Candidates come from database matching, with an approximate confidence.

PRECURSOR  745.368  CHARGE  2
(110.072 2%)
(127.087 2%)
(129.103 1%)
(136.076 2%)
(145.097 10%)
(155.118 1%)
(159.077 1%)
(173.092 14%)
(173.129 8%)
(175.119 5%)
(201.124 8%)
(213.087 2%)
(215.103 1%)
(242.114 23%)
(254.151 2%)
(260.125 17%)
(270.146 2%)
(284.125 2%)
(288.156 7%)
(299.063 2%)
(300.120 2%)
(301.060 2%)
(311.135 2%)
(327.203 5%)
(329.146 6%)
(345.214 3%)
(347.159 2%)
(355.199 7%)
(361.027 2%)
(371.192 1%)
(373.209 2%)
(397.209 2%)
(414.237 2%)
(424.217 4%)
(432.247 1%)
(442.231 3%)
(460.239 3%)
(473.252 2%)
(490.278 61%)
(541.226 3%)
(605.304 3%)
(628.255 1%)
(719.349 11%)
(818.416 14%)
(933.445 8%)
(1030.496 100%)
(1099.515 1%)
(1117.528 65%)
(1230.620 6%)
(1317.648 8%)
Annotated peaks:
175.119 y1 +R
490.278 y4 +PAF
605.304 y5 +D
719.349 y6 +N
818.416 y7 +V
933.445 y8 +D
1030.496 y9 +P
1117.528 y10 +S
1230.620 y11 +I
1317.648 y12 +S
173.092 b2 +TA
260.125 b3 +S
373.209 b4 +I
460.239 b5 +S
473.252 y4-17
1099.515 y10-18
242.114 b3-18
355.199 b4-18
442.231 b5-18
145.097 a2
345.214 a4
432.247 a5
159.077 internal AS
173.129 internal SI-28
201.124 internal SI
213.087 internal PD
215.103 internal DV
270.146 internal SIS-18
284.125 internal DPA
288.156 internal SIS
300.120 internal SPD
329.146 internal DVN
541.226 internal PDVND
Matches:
1. TASISPDVNDPAFR: 99%
Modified residues: none | Intensity explained: 92% | Measured neutral mass: 1488.721 Da | Order taken from the database: T1-A2, P11-F13

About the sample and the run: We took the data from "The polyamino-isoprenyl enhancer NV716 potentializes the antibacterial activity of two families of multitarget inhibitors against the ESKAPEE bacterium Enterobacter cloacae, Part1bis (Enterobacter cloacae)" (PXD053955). Organism: Enterobacter cloacae. Experimental condition: strain: ATCC 23355; material: cell lysate; extract: streptavidin enrichment of click-labelled proteins. Enzyme used for proteolysis: trypsin. Data acquired on Q Exactive Plus. Peaks come from MaxQuant's processed lists, in which most multiply charged fragments are given as 1+.